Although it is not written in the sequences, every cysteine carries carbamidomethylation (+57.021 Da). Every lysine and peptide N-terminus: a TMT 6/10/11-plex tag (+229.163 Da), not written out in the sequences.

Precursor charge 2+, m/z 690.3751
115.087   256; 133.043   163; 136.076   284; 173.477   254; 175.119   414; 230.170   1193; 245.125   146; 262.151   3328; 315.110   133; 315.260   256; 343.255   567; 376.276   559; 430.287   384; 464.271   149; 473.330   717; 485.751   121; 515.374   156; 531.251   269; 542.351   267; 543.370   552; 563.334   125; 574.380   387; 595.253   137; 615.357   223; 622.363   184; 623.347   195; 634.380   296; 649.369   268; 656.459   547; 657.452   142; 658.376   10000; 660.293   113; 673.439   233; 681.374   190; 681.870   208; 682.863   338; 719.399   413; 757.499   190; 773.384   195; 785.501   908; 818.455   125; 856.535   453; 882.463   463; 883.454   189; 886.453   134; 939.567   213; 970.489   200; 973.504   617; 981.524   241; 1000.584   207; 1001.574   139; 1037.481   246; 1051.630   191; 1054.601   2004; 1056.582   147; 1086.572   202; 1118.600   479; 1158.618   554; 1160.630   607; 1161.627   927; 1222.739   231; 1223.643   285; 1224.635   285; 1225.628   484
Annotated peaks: y1 +R 175.119 | y2 +S 262.151 | y5 +AM[Oxidation]D 595.253 | b1 +L 343.255 | b2 +S 430.287 | b3 +L 543.370 | b4 +L 656.459 | b5 +E 785.501 | b6 +A 856.535 | b8 +M[Oxidation]D 1118.600 | y2-NH3 245.125 | y5-CH4SO 531.251 | y6-CH4SO 660.293 | y7-CH4SO 773.384 | b7-CH4SO 939.567 | b8-CH4SO 1054.601 | a1 315.260 | a3 515.374 | a5 757.499 | p-CH4SO^2 658.376 | p-H2O^2 681.374 | whole tag 230.170 | p-H2O^2 iso1 681.870
Proposed sequence: LSLLEAM[Oxidation]DSR [0.99]
Mods: oxidation on M7 | Formula: C55[13C]4H103N14[15N]O20S | Theoretical neutral mass: 1378.7329 Da | Backbone bonds with an ion: 8 of 9 | Source protein: CUB domain-containing protein (CHLRE_02g094600v5, A0A2K3E1H0) | Position in protein: 1288-1297 | Measured neutral mass: 1378.736 Da

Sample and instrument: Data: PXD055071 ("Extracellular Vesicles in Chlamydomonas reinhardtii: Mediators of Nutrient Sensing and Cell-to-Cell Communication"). Sampled organism(s): Chlamydomonas reinhardtii. The study examines extracellular vesicles released by the green microalga Chlamydomonas reinhardtii at different growth stages and under nitrogen depletion. EV proteomes were compared across logarithmic growth, nitrogen depletion and plateau (stationary) stage cultures, each in triplicate. Sample conditions: material: extracellular vesicles from culture medium. The proteins were cleaved with trypsin. The instrument in this experiment was Orbitrap Fusion; ions were fragmented by HCD.